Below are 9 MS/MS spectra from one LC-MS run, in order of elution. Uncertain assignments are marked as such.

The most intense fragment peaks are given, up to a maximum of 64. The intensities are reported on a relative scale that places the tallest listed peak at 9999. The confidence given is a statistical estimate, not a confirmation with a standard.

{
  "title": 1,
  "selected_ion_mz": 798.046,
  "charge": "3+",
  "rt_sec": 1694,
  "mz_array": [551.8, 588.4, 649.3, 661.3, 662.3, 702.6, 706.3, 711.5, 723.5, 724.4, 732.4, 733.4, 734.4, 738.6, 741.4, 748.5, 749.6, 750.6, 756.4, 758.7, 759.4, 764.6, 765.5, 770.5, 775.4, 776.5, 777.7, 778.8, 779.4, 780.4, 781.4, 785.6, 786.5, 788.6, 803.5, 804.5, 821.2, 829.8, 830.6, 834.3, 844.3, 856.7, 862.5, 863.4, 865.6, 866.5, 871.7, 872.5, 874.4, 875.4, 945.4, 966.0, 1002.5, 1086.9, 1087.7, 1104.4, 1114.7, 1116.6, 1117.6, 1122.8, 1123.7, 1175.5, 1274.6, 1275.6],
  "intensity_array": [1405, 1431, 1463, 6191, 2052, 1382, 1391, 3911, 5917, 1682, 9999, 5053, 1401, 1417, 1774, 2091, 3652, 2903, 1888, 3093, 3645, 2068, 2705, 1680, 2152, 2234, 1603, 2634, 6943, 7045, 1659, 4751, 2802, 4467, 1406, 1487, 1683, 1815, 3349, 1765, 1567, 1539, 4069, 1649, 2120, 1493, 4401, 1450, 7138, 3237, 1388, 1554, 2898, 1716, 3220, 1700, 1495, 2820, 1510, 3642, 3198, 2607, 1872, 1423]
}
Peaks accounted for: 661.3: y6, 732.4: y7 +A, 803.5: y8 +A, 874.4: y9 +A, 945.4: y10 +A, 1002.5: y11 +G, 1116.6: y12 +N, 871.7: y20 2+, 649.3: b8, 706.3: b9 +G, 1104.4: b14, 1175.5: b15 +A, 588.4: b15 2+, 1274.6: b16 +V, 723.5: b18 2+ +NG, 758.7: b19 2+ +A, 865.6: b22 2+ +AAA, 1086.9: b26 2+, 1122.8: b27 2+ +A, 785.6: b20-H2O 2+, 862.5: b11 or y20-H2O 2+, 662.3: y6 isotope, 733.4: y7 isotope, 875.4: y9 isotope, 1117.6: y12 isotope, 1275.6: b16 isotope
Proposed peptides:
1. AASSSSSAGGVNGAAVNGAAAADEQAAK with an M+2 precursor, probability 90%
Bond coverage: 13 of 27

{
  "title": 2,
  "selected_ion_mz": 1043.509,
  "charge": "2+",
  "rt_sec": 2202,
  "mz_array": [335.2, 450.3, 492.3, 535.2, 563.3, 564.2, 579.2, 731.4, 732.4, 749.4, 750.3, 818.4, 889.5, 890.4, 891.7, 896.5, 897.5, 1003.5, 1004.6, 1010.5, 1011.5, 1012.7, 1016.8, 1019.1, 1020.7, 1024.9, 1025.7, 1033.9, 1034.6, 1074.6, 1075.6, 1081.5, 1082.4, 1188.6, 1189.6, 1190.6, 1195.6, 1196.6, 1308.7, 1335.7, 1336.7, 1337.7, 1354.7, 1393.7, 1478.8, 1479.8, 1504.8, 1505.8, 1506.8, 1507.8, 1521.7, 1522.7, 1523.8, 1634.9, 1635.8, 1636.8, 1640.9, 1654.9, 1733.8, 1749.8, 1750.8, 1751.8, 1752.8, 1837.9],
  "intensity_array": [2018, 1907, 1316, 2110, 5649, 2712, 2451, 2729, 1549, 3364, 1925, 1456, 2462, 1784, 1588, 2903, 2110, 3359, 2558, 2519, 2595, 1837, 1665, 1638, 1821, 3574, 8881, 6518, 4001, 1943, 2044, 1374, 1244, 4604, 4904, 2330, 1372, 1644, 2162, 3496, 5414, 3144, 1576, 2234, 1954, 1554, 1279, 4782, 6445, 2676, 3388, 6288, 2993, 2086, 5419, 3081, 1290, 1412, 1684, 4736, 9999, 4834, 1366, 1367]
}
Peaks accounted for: 335.2: y3 +STK, 450.3: y4 +D, 579.2: y5 +E, 749.4: y7 +GI, 896.5: y8 +F, 1010.5: y9 +N, 1081.5: y10 +A, 1195.6: y11 +N, 1521.7: y15, 492.3: b4, 563.3: b5 +A, 731.4: b7 +PA, 818.4: b8 +S, 889.5: b9 +A, 1003.5: b10 +N, 1074.6: b11 +A, 1188.6: b12 +N, 1335.7: b13 +F, 1505.8: b15 +GI, 1634.9: b16 +E, 1749.8: b17 +D, 1504.8: y15-NH3, 535.2: a5, 1033.9: precursor-H2O 2+, 564.2: b5 isotope, 750.3: y7 isotope, 890.4: b9 isotope, 897.5: y8 isotope, 1004.6: b10 isotope
Proposed peptides:
1. RSTFAPASANANFGIEDSTK with an M+2 precursor, probability 45%
2. RSTFAPASANAN(+0.98)FGIEDSTK with an M+1 precursor, probability 35%
3. RSTFAPASAN(+0.98)ANFGIEDSTK with an M+1 precursor, probability 15%
Taxon: Chlamydomonas reinhardtii

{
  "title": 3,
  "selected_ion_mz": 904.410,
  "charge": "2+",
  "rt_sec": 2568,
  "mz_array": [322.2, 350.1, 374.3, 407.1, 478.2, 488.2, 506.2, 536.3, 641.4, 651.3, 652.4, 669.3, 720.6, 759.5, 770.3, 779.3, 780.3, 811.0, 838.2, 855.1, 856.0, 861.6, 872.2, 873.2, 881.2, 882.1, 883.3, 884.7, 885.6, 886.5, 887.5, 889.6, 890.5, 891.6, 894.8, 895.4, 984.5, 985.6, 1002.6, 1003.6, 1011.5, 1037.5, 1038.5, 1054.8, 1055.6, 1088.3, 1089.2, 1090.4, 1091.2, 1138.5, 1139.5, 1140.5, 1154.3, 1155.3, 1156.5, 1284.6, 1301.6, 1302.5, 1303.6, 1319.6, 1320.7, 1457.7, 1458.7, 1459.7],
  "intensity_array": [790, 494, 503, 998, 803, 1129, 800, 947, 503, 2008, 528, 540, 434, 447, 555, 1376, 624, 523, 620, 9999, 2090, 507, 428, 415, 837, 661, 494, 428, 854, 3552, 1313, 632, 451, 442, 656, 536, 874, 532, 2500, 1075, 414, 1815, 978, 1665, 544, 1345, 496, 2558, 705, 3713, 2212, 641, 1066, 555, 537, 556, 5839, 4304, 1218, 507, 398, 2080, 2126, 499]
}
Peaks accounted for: 374.3: y3 +AQR, 779.3: y6 +QYN, 1037.5: y8 +EE, 1138.5: y9 +T, 1301.6: y10 +Y, 1457.7: y12 +GV, 811.0: y13 2+ +Y, 350.1: b2 +WY, 407.1: b3 +G, 506.2: b4 +V, 669.3: b5 +Y, 770.3: b6 +T, 1156.5: b9 +EEQ, 1319.6: b10 +Y, 1284.6: y10-NH3, 322.2: a2, 478.2: a4, 641.4: a5, 488.2: y4 or b4-H2O, 651.3: y5 or b5-H2O, 780.3: y6 isotope, 1038.5: y8 isotope, 1302.5: y10 isotope, 1320.7: b10 isotope, 1458.7: y12 isotope
Proposed peptides:
1. WYGVYTEEQYNAQR with an M+1 precursor, probability 99%
Bond coverage: 10 of 13
Taxon: Chlamydomonas reinhardtii

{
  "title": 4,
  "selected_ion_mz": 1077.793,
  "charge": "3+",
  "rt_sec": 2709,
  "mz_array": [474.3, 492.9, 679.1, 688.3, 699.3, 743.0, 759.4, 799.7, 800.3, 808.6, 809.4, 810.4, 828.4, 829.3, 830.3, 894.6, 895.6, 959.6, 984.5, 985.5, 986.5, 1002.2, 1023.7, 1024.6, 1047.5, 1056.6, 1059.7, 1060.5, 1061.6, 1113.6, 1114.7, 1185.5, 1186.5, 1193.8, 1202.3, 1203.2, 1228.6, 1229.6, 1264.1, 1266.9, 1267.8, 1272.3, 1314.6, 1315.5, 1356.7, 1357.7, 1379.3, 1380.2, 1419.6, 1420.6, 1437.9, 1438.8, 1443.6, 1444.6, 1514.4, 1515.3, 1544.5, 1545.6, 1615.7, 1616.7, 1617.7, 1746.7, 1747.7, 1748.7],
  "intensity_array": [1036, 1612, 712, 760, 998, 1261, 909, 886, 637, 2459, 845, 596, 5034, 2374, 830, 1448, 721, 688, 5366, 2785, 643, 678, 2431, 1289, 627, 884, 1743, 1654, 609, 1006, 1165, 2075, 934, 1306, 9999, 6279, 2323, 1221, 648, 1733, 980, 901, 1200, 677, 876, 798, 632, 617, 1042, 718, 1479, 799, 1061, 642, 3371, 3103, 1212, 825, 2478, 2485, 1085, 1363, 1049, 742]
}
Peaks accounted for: 474.3: y5, 688.3: y7 +DV, 759.4: y8 +A, 984.5: y10 +PQ, 492.9: y10 2+, 1113.6: y11 +E, 1228.6: y12 +D, 1356.7: y13 +Q, 679.1: y13 2+, 743.0: y14 2+ +Q, 894.6: y17 2+ +TAM, 1023.7: y19 2+ +EE, 1202.3: y22 2+ +PME, 1266.9: y23 2+ +E, 699.3: b6, 828.4: b7 +E, 1056.6: b9 +PM, 1185.5: b10 +E, 1314.6: b11 +E, 1443.6: b12 +E, 1544.5: b13 +T, 1746.7: b15 +AM, 1002.2: b17 2+ +QQ, 1059.7: b18 2+ +D, 1272.3: b22 2+, 1379.3: b24 2+ +DV, 1514.4: b27 2+ +AQA, 808.6: y15 2+ or b14 2+, 1615.7: b14 or y15, 829.3: b7 isotope, 985.5: y10 isotope, 1186.5: b10 isotope, 1229.6: y12 isotope, 1315.5: b11 isotope, 1357.7: y13 isotope, 1444.6: b12 isotope, 1545.6: b13 isotope, 1747.7: b15 isotope
Proposed peptides:
1. VEEPDEEPMEEETAMQQDEPQADVAQAGK with an M+1 precursor, probability 85%
2. VEEPDEEPMEEETAMQ(+0.98)QDEPQADVAQAGK, probability 10%
3. VEEPDEEPMEEETAMQQ(+0.98)DEPQADVAQAGK, probability 5%
Bond coverage: 16 of 28
Taxon: Chlamydomonas reinhardtii

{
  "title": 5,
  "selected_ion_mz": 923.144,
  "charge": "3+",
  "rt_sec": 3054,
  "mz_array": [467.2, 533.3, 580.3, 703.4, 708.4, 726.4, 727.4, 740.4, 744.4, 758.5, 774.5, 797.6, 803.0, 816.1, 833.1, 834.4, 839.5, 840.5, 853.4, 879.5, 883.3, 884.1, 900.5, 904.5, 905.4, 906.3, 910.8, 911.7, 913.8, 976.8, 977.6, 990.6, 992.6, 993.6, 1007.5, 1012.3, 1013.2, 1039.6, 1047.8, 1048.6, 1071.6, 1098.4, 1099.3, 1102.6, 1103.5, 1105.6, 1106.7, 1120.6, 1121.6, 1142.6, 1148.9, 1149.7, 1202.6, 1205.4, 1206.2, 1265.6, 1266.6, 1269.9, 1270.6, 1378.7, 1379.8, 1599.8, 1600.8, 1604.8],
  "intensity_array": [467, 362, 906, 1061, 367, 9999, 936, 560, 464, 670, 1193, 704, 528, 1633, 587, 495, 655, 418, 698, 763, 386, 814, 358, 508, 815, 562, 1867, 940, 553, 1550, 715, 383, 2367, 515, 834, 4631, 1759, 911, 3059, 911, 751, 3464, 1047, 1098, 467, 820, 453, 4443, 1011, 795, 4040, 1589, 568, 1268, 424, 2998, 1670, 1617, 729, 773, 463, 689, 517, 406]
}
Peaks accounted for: 533.3: y5, 833.1: y16 2+, 883.3: y17 2+ +T, 976.8: y19 2+ +DA, 1012.3: y20 2+ +A, 1047.8: y21 2+ +A, 1098.4: y22 2+ +T, 1148.9: y23 2+ +T, 1205.4: y24 2+ +L, 1269.9: y25 2+ +E, 744.4: b7, 1102.6: b11, 1007.5: y10-NH3, 990.6: b20-H2O 2+, 726.4: b7-H2O or y22-H2O 3+, 1103.5: b11 isotope
Proposed peptides:
1. VEELTTAADATAALQEQALAVHTGEVK with an M+1 precursor, probability 90%
Bond coverage: 10 of 26
Taxon: Chlamydomonas reinhardtii

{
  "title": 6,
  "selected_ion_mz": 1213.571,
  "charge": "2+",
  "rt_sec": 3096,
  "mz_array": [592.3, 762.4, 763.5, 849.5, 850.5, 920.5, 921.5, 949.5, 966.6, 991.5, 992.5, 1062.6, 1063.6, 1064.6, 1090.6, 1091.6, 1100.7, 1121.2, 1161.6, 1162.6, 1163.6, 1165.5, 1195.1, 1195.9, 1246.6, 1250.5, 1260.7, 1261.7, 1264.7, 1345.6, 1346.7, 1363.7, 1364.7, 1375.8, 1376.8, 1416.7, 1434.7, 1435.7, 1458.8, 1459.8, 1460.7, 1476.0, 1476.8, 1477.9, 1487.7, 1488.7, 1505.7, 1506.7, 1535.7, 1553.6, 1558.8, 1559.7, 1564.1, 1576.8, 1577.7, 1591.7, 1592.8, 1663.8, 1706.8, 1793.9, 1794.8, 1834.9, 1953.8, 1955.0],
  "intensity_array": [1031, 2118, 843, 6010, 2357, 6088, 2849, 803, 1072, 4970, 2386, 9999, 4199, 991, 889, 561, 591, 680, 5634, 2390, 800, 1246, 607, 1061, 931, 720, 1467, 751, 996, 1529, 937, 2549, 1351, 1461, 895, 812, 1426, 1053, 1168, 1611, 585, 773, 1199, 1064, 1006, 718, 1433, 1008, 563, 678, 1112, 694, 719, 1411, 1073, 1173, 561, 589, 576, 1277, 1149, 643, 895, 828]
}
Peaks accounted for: 592.3: y5, 762.4: y7 +GL, 849.5: y8 +S, 920.5: y9 +A, 991.5: y10 +A, 1062.6: y11 +A, 1161.6: y12 +V, 1260.7: y13 +V, 1375.8: y14 +D, 1476.8: y15 +T, 1591.7: y16 +D, 1706.8: y17 +D, 1793.9: y18 +S, 1953.8: y19 +C(+57.02), 1121.2: y22 2+ +SSL, 949.5: b9, 1165.5: b11 +TD, 1264.7: b12 +V, 1363.7: b13 +V, 1434.7: b14 +A, 1505.7: b15 +A, 1576.8: b16 +A, 1663.8: b17 +S, 1458.8: y15-H2O, 1459.8: y15-NH3, 1246.6: b12-H2O, 1345.6: b13-H2O, 1416.7: b14-H2O, 1487.7: b15-H2O, 1558.8: b16-H2O, 763.5: y7 isotope, 850.5: y8 isotope, 921.5: y9 isotope, 992.5: y10 isotope, 1063.6: y11 isotope, 1162.6: y12 isotope, 1261.7: y13 isotope, 1346.7: b13-H2O isotope, 1364.7: b13 isotope, 1376.8: y14 isotope, 1435.7: b14 isotope, 1460.7: y15-NH3 isotope, 1477.9: y15 isotope, 1488.7: b15-H2O isotope, 1506.7: b15 isotope, 1577.7: b16 isotope, 1592.8: y16 isotope, 1794.8: y18 isotope, 1955.0: y19 isotope
Proposed peptides:
1. IASSLC(+57.02)SDDTDVVAAASGLC(+57.02)SGIR with an M+1 precursor, probability 99%
Bond coverage: 15 of 23
Taxon: Chlamydomonas reinhardtii

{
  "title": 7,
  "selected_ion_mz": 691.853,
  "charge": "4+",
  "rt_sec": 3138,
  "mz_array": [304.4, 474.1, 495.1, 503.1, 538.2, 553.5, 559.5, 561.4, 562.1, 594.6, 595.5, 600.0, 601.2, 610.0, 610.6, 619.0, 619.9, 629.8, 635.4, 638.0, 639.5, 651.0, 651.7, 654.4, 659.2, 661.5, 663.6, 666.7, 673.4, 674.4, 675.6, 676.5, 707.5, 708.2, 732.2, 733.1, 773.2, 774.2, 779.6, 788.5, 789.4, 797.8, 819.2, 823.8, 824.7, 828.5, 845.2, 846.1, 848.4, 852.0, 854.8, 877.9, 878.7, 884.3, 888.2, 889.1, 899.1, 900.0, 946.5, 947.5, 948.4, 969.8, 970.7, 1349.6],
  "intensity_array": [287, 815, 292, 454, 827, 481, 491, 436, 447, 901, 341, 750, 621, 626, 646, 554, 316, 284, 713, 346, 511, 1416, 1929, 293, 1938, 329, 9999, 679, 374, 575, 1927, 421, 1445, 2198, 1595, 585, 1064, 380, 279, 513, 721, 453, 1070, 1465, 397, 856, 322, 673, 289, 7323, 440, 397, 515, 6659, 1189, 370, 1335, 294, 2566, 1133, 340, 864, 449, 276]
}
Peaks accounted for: 304.4: y2 +ER, 635.4: y5 +SDE, 946.5: y8 +PTL, 474.1: y8 2+, 538.2: y9 2+ +K, 594.6: y10 2+ +L, 651.0: y11 2+ +I, 707.5: y12 2+ +I, 773.2: y13 2+ +M, 823.8: y14 2+ +T, 888.2: y15 2+ +E, 969.8: y16 2+ +Y, 639.5: b6, 610.0: b10 2+, 1349.6: b11 +M, 675.6: b11 2+, 732.2: b12 2+ +I, 788.5: b13 2+ +I, 845.2: b14 2+ +L, 947.5: y8 isotope
Proposed peptides:
1. LPAGYHWYETMIILKPTLSDEER with an M+2 precursor, probability 99%
Bond coverage: 12 of 22
Taxon: Chlamydomonas reinhardtii

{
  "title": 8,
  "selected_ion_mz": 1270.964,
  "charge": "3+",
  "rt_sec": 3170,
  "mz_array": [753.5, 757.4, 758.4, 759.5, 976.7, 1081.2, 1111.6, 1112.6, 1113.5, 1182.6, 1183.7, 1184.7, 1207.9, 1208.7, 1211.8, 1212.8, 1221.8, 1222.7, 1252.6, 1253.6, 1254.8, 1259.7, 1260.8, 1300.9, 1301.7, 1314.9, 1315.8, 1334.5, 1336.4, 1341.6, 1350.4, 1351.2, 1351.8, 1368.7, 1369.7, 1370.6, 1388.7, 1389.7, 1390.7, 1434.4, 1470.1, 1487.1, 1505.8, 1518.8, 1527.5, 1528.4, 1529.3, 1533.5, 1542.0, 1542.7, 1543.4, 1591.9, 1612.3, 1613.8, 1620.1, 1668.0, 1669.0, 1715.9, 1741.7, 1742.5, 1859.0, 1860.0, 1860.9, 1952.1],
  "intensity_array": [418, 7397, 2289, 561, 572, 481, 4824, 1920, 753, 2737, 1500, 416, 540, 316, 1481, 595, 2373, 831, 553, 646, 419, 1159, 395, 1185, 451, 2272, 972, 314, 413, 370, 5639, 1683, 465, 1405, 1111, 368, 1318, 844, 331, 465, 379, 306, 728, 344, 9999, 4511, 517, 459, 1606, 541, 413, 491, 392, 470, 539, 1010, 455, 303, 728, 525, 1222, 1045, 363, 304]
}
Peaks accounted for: 757.4: y7, 1111.6: y11, 1182.6: y12 +A, 1368.7: y13 +W, 1505.8: y14 +H, 753.5: y14 2+, 1952.1: y18, 976.7: y18 2+, 1211.8: y24 2+, 1542.0: y29 2+, 1620.1: y31 2+ +GV, 1259.7: b11, 1388.7: b12 +E, 1542.7: b14 +PG, 1613.8: b15 +A, 1859.0: b18 +SSA, 1221.8: b23 2+, 1314.9: b24 2+ +W, 1350.4: b25 2+ +A, 1434.4: b27 2+ +PA, 1527.5: b29 2+ +AD, 1668.0: b32 2+ +PAL, 758.4: y7 isotope, 1112.6: y11 isotope, 1183.7: y12 isotope, 1260.8: b11 isotope, 1369.7: y13 isotope, 1389.7: b12 isotope, 1860.0: b18 isotope
Proposed peptides:
1. VMEVLGVPYRDEPGASSAPVSYHWAPAADPALFPGR with an M+1 precursor, probability 90%
Bond coverage: 14 of 35
Taxon: Chlamydomonas reinhardtii

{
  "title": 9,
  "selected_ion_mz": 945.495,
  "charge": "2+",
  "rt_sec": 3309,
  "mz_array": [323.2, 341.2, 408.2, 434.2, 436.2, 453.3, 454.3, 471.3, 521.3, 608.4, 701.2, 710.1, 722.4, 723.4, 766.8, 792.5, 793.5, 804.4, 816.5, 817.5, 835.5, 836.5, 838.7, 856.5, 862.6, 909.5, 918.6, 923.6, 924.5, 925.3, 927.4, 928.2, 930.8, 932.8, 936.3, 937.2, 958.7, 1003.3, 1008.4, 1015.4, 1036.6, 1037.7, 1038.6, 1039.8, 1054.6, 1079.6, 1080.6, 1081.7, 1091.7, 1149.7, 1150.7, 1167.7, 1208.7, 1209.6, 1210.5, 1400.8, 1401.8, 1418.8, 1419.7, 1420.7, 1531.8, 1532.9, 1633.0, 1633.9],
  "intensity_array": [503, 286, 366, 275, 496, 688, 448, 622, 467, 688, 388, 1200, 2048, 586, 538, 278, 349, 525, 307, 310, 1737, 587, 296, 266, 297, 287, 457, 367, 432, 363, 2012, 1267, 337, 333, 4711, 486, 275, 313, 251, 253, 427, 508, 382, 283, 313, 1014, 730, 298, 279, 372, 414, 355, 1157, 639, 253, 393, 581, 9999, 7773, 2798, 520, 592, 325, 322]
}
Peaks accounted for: 434.2: y4, 521.3: y5 +S, 608.4: y6 +S, 722.4: y7 +N, 835.5: y8 +I, 1079.6: y10 +ML, 1208.7: y11 +E, 1418.8: y13 +PI, 710.1: y13 2+, 1531.8: y14 +L, 1633.0: y15 +T, 471.3: b5, 1054.6: b10, 1167.7: b11 +I, 817.5: y8-H2O, 1400.8: y13-H2O, 1401.8: y13-NH3, 341.2: b4-NH3, 453.3: b5-H2O, 792.5: b8-H2O, 793.5: b8-NH3, 923.6: b9-H2O, 924.5: b9-NH3, 1036.6: b10-H2O, 1037.7: b10-NH3, 1149.7: b11-H2O, 1150.7: b11-NH3, 936.3: precursor-H2O 2+, 723.4: y7 isotope, 836.5: y8 isotope, 1038.6: b10-NH3 isotope, 1080.6: y10 isotope, 1209.6: y11 isotope, 1419.7: y13 isotope, 1532.9: y14 isotope, 1633.9: y15 isotope
Proposed peptides:
1. QGATLPIEMLINSSGTTR with an M+1 precursor, probability 99%
Bond coverage: 10 of 17
Taxon: Chlamydomonas reinhardtii

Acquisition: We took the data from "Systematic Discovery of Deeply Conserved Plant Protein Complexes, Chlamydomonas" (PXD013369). The sample comes from Chlamydomonas reinhardtii. Co-fractionation mass spectrometry (CF-MS) of Chlamydomonas reinhardtii native protein extracts, used to find conserved plant protein complexes. Whole-organism extract of strain UTEX 90 was separated by size exclusion and by ion exchange chromatography. An attempted nuclear extract of the cell-wall-less strain UTEX 2337 was separated by size exclusion. Each fraction was analysed by LC-MS/MS. Conditions of this sample: run type: fraction series; material: whole cells; fraction: 50. Peptides were produced with trypsin as the protease. Method used for fragmentation: CID. Expect fragment mass errors of up to 0.5 m/z.